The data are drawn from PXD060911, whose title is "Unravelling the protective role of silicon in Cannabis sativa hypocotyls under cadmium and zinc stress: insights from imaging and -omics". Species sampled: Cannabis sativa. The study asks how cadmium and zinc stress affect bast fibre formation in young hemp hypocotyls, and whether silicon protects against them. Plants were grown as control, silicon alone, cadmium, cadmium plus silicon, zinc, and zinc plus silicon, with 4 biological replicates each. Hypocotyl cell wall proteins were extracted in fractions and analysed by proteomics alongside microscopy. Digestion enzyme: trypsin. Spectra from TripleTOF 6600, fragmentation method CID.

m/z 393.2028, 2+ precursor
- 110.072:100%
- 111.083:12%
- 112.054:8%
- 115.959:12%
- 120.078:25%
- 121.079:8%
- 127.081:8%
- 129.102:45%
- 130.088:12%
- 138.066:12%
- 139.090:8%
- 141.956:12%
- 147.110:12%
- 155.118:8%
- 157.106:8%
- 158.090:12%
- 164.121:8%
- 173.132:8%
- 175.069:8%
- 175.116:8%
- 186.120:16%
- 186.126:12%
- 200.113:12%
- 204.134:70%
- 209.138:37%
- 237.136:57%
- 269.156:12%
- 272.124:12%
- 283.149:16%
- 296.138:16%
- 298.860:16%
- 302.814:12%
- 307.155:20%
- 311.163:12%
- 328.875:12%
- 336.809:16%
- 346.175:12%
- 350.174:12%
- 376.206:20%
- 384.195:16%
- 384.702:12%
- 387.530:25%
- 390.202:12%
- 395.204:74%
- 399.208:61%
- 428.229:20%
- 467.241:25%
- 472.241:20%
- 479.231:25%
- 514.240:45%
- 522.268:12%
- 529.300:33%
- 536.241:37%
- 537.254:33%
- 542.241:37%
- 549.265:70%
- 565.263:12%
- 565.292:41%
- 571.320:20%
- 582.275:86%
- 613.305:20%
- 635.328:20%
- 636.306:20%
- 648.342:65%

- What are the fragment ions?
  {"Imm-H": 110.072, "y1-H2O": 129.102, "y1-NH3": 130.088, "y1": 147.110, "y2": 204.134, "a2": 209.138, "b2": 237.136, "internal-VDG": 272.124, "precursor-H2O++": 384.195, "b4": 467.241, "y5": 549.265, "b5": 582.275, "y6": 648.342}

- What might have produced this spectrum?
  HVMVDGK
How sure: 0.95